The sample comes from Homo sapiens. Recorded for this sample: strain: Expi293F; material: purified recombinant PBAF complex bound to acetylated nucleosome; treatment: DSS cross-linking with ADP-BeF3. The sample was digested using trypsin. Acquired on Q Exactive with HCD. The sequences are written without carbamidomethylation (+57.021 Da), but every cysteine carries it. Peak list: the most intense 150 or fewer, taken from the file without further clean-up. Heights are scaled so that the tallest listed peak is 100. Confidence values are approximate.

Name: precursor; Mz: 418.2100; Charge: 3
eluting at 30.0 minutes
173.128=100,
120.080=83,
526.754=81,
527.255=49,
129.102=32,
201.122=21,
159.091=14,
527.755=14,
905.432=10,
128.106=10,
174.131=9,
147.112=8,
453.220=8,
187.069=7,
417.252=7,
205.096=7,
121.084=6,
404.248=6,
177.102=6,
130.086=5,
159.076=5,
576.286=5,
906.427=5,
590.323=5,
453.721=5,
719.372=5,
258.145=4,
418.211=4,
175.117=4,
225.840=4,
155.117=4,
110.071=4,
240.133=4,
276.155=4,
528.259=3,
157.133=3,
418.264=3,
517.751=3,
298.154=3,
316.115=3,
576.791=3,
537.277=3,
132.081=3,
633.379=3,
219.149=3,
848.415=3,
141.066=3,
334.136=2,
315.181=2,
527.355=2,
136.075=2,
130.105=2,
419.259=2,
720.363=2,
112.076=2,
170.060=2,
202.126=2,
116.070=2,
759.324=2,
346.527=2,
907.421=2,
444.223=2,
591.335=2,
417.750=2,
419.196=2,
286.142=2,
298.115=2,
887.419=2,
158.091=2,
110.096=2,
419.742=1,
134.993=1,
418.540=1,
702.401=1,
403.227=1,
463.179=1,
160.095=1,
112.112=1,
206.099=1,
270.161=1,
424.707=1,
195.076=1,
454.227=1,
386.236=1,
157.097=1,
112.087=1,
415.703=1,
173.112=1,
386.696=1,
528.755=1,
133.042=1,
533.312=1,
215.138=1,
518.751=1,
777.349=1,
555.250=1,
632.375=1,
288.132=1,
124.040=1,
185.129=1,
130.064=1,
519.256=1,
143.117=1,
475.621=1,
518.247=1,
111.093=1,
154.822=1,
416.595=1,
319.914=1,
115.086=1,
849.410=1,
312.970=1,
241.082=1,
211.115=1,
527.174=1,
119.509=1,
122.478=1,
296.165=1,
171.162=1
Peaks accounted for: 120.080 (imm(F)), 121.084 (imm(F) isotope), 129.102 (y1-H2O), 130.086 (y1-NH3), 130.105 (y1-H2O isotope), 147.112 (y1), 159.076 (GE-CO internal), 159.091 (imm(W)), 160.095 (imm(W) isotope), 173.128 (a2), 174.131 (a2 isotope), 177.102 (FG-CO internal), 187.069 (GE internal), 201.122 (b2), 202.126 (b2 isotope), 205.096 (FG internal), 206.099 (FG internal isotope), 258.145 (y2-H2O), 276.155 (y2), 315.181 (WK internal), 316.115 (GEE internal), 334.136 (FGE internal), 386.236 (y3-H2O), 404.248 (y3), 415.703 (y6-H2O^2+), 418.211 (p^3+), 424.707 (y6^2+), 444.223 (EWK internal), 453.220 (y7^2+), 453.721 (y7^2+ isotope), 454.227 (y7^2+ 2nd isotope), 463.179 (FGEE internal), 517.751 (y8-H2O^2+), 526.754 (y8^2+), 527.255 (y8^2+ isotope), 527.755 (y8^2+ 2nd isotope), 528.259 (y8^2+ 3rd isotope), 576.286 (y9^2+), 576.791 (y9^2+ isotope), 590.323 (y4), 719.372 (y5), 848.415 (y6), 849.410 (y6 isotope), 887.419 (y7-H2O), 905.432 (y7)
Interpretation: TVFGEEWKEK, probability 99%
Mods: none; Molecular formula: C58H85N13O18; Calculated mass: 1251.6136 Da; Error: -4.3 ppm; Explained intensity: 79%; Bonds covered: 9 of 9; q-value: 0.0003; Protein: AT-rich interactive domain-containing protein 2 (ARID2, Q68CP9); Species: Homo sapiens; Precursor neutral mass: 1251.608 Da; Residues the ladder does not order: none